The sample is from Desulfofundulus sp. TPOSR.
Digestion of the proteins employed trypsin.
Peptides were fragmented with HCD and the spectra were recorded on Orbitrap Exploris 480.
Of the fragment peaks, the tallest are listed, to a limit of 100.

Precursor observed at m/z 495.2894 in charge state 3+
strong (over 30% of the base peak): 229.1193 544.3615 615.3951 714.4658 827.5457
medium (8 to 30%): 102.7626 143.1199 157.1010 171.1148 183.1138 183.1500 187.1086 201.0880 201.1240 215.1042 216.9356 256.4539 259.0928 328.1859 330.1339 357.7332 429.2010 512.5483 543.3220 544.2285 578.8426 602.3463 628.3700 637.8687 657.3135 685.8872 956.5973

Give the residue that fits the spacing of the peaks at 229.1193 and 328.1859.
The gap is 99.0666, which matches valine (V), residue mass 99.0684.

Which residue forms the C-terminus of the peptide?
Lysine, symbol K.

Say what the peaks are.
ion	m/z
internal VA-CO	143.1199
internal VA	171.1148
y2-NH3	187.1086
internal AE	201.0880
a2	201.1240
internal DV	215.1042
b2	229.1193
internal EE	259.0928
b3	328.1859
internal AEE	330.1339
y7 2+	357.7332
internal VAEE	429.2010
y10 2+	543.3220
y5	544.3615
y11 2+	578.8426
y6	615.3951
y12 2+	628.3700
b6	657.3135
y13 2+	685.8872
y7	714.4658
y8	827.5457
y9	956.5973

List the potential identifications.
1. LDVAEEIVAALRGK: 99%

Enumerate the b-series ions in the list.
b2, b3 and b6.